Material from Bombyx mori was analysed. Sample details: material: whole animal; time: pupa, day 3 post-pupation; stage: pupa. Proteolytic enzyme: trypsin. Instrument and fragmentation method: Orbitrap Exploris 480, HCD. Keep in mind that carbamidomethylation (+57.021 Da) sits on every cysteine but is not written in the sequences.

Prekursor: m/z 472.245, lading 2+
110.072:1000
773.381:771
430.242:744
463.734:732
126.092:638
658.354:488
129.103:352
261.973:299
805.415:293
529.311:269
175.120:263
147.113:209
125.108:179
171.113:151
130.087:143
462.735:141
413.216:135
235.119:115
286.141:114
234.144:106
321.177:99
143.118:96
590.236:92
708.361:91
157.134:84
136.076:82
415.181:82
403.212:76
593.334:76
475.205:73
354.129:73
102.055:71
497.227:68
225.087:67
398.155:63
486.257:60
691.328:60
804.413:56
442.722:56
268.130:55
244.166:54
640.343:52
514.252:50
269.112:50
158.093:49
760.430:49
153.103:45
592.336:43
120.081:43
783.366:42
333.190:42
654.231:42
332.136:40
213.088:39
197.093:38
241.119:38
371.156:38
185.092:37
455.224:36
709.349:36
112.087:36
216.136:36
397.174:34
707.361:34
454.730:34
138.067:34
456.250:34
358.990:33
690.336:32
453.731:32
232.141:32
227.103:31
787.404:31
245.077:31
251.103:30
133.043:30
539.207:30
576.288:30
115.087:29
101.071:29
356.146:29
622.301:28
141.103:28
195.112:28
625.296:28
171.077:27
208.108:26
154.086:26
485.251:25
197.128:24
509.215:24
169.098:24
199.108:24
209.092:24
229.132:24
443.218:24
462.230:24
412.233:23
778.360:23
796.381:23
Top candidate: [Acetyl]-KDEVPSAR
Certainty: highly likely, 90%
Calculated monoisotopic mass: 942.4771 Da
Bonds covered: 6 of 7
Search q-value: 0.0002
Stretches of unproven order: S6-A7
Fragment ions: 102.055: imm E | 112.087: imm R-NH3 | 143.118: a1 | 158.093: y1-NH3 | 171.113: b1 | 175.120: y1 | 185.092: internal PS | 197.128: internal VP | 229.132: y2-NH3 | 245.077: internal DE | 268.130: b2-H2O | 269.112: b2-NH3 | 286.141: b2 | 333.190: y3 | 397.174: b3-H2O | 398.155: b3-NH3 | 412.233: y4-H2O | 413.216: y4-NH3 | 415.181: b3 | 430.242: y4 | 463.734: prec-NH3(2+) | 486.257: a4 | 497.227: b4-NH3 | 514.252: b4 | 529.311: y5 | 640.343: y6-H2O | 658.354: y6 | 773.381: y7